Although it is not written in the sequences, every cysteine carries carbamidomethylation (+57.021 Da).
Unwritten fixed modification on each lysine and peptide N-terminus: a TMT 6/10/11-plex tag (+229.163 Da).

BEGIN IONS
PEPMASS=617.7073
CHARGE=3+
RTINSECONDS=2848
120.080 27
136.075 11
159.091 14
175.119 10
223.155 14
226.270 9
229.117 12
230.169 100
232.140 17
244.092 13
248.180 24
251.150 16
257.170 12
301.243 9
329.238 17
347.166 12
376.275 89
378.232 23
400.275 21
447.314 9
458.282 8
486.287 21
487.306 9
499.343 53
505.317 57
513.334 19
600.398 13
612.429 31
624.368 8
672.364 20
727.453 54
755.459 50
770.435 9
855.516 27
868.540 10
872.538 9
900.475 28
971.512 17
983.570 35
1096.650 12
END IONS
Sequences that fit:
1. VAVLDQQIHLEK	99%
Mods: only the fixed ones | Chemical formula: C78[13C]8H145N19[15N]2O23 | Calculated monoisotopic mass: 1850.1031 Da | Precursor error: -1.6 ppm | Explained intensity: 69% | Backbone bonds with an ion: 10 of 11 | Observed mass: 1850.100 Da | Order not fixed by the main ion series: H9-L10
Peak assignments: 223.155 (internal IH-CO); 229.117 (internal LD); 230.169 (cleaved tag); 244.092 (internal DQ); 251.150 (internal IH); 301.243 (a1); 329.238 (b1); 376.275 (y1); 378.232 (y4^2+); 400.275 (b2); 487.306 (y2-H2O); 499.343 (b3); 505.317 (y2); 612.429 (b4); 727.453 (b5); 755.459 (y4); 855.516 (b6); 868.540 (y5); 983.570 (b7); 1096.650 (b8)

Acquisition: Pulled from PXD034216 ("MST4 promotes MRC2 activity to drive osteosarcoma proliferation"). This one is from Homo sapiens. Experimental condition: strain: SaOS-2; material: osteosarcoma cells; tmt mix: MST4 overexpression and empty vector control, three replicates each. Digestion: trypsin. Spectra were acquired by HCD fragmentation; the instrument was Orbitrap Fusion.